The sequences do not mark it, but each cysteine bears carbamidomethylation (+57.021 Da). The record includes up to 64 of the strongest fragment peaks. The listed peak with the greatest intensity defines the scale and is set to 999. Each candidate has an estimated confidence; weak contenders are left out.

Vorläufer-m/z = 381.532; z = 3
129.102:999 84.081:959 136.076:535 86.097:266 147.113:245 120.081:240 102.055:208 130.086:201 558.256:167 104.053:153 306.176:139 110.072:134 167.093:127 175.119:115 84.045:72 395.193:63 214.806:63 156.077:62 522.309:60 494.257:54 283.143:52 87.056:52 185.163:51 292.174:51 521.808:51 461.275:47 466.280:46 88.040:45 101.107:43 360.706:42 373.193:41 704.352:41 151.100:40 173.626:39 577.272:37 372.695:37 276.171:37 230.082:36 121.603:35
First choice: KYFNEDAKK (strong, 95%)
Modifications: none | Molecular formula: C52H79N13O16 | Backbone bonds with an ion: 4 of 8 | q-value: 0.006 | From protein: Neprilysin-2 (100115299, A0A7M7H5N6) | Observed mass: 1141.574 Da | Residues whose order the peaks leave open: K1-F3, N4-E5, A7-K8
Fragment ions:
147.113 y1 +K
173.626 y3^2 +AK
461.275 y4 +D
704.352 y6 +NE
129.102 y1-18
130.086 y1-17
101.107 a1
84.045 immonium E-18
84.081 immonium K-17
87.056 immonium N
88.040 immonium D
102.055 immonium E
120.081 immonium F
136.076 immonium Y

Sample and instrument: The sample was sourced from Nasonia vitripennis. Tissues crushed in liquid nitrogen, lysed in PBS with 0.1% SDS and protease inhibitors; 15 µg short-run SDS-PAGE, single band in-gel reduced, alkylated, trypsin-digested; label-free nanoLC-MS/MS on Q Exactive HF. The peptides come from proteins digested with trypsin. Instrument | Q Exactive HF.